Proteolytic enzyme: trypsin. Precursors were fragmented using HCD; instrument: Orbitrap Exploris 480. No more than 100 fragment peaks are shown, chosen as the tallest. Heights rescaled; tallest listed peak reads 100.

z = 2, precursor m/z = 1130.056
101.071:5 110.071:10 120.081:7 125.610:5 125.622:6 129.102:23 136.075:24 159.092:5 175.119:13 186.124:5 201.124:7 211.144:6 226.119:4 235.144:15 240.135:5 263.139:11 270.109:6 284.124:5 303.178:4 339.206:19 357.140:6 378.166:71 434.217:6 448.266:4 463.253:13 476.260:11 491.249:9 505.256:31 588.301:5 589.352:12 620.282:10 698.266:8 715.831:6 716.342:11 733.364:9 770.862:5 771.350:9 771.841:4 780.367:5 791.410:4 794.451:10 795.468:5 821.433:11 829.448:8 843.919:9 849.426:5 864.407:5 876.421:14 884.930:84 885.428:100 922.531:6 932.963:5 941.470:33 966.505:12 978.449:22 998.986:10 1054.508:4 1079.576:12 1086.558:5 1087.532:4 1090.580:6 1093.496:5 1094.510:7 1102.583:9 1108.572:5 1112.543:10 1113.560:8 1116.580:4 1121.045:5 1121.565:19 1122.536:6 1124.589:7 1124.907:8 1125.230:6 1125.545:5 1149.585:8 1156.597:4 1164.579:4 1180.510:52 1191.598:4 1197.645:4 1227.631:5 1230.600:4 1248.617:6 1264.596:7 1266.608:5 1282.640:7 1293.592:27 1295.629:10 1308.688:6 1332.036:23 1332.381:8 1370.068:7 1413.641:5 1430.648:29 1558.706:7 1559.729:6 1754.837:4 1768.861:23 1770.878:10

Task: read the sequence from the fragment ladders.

Precursor record: m/z 1130.056 | charge 2+ | neutral mass 2258.097 Da.

We read the y series from the C-terminus, starting from water plus a proton (19.018):
y1 175.119: +156.101 = R
y2 303.178: +128.059 = Q
y3 434.217: +131.039 = M
y4 505.256: +71.039 = A
y5 620.282: +115.026 = D
y6 733.364: +113.082 = L/I
y7 864.407: +131.043 = M
y8 978.449: +114.042 = N
y10 1180.510: +202.061 = maybe A + M, or C + V, or D + S; order not shown
y11 1293.592: +113.082 = L/I
y12 1430.648: +137.056 = H
y13 1558.706: +128.058 = Q
y15 1768.861: +210.155 = maybe L/I + P; order not shown
Last y -> MH+ (whole peptide): 490.24 = a stretch of undetermined residues

b ladder, read from the N-terminal end, beginning with a proton (1.007):
b2 263.139: +262.132 = maybe V + Y; order not shown
b3 378.166: +115.027 = D
b4 491.249: +113.083 = L/I
b5 588.301: +97.052 = P
b7 829.448: +241.147 = maybe L/I + Q; order not shown
b8 966.505: +137.057 = H
b9 1079.576: +113.071 = L/I
b 1754.837: +675.261 = a stretch of undetermined residues

The complement of y 1558.706 lies 113.11 from b 588.301: L/I

Together the steps give [262.132]DLPLQHL[202.061]NMLDAMQR, with each open stretch written as its mass. L = Leu or Ile.

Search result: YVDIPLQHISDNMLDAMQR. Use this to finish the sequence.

- YV: calculated 262.132, observed 262.132
- SD: calculated 202.059, observed 202.061
The whole peptide comes to 2258.082 Da, against 2258.097 measured.

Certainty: high
Peaks accounted for: 101.071 (Imm-Q), 110.071 (Imm-H), 136.075 (Imm-Y), 175.119 (y1), 201.124 (internal IS), 211.144 (internal IP), 235.144 (a2), 263.139 (b2), 303.178 (y2), 339.206 (internal PLQ), 378.166 (b3), 434.217 (y3), 463.253 (a4), 476.260 (internal PLQH), 491.249 (b4), 505.256 (y4), 588.301 (b5), 620.282 (y5), 715.831 (y12(2+)), 716.342 (y6-NH3), 733.364 (y6), 770.862 (y13-H2O(2+)), 771.350 (y13-NH3(2+)), 829.448 (b7), 864.407 (y7), 876.421 (y15-NH3(2+)), 884.930 (y15(2+)), 885.428 (y15(2+) iso1), 932.963 (y16-NH3(2+)), 941.470 (y16(2+)), 966.505 (b8), 978.449 (y8), 998.986 (y17(2+)), 1079.576 (b9), 1121.045 (parent-H2O(2+)), 1149.585 (b10-NH3), 1180.510 (y10), 1293.592 (y11), 1413.641 (y12-NH3), 1430.648 (y12), 1558.706 (y13), 1754.837 (b15), 1768.861 (y15)